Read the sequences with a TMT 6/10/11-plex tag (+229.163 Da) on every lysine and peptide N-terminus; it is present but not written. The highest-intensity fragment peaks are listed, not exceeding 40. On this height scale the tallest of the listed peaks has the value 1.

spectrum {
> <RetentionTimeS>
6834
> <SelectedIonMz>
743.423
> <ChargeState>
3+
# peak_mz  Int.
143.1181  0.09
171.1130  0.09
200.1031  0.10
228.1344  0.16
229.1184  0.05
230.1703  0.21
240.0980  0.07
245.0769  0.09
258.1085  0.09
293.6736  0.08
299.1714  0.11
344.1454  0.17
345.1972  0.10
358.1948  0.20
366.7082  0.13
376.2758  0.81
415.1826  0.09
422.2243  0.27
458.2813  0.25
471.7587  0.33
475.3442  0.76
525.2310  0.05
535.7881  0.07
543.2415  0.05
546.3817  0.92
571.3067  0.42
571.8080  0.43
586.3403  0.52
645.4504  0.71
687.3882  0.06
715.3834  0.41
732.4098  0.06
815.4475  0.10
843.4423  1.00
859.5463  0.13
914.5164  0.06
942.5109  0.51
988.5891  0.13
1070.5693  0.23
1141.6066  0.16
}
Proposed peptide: DIQEQVQAVEDVVAVK
Reliability: very high, 99%
Modified residues: only the fixed ones; Chemical formula: C92[13C]8H168N22[15N]2O32; Monoisotopic mass: 2227.2466 Da; Matched intensity: 79%; Cleavages seen: 14 of 15; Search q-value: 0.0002; Precursor neutral mass: 2227.247 Da
Matched peaks: {"internal AV-CO": 143.1181, "internal AV": 171.1130, "internal QA": 200.1031, "internal QV": 228.1344, "internal VE": 229.1184, "cleaved tag": 230.1703, "internal QE-H2O": 240.0980, "internal ED": 245.0769, "internal QE": 258.1085, "internal VQA": 299.1714, "internal VED": 344.1454, "b1": 345.1972, "y1": 376.2758, "internal AVED": 415.1826, "b2": 458.2813, "y2": 475.3442, "y3": 546.3817, "b3": 586.3403, "y4": 645.4504, "a4": 687.3882, "b4": 715.3834, "a5": 815.4475, "b5": 843.4423, "y6": 859.5463, "a6": 914.5164, "b6": 942.5109, "y7": 988.5891, "b7": 1070.5693, "b8": 1141.6066}

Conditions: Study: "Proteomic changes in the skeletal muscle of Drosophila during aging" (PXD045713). Derived from Drosophila melanogaster. Sample conditions: run type: fraction series; strain: w1118; material: thorax (skeletal muscle), male; mixed conditions: age 1 week and 8 weeks; fraction: 9. Peptides were produced with trypsin as the protease. Peptides were fragmented with HCD and the spectra were recorded on Orbitrap Fusion.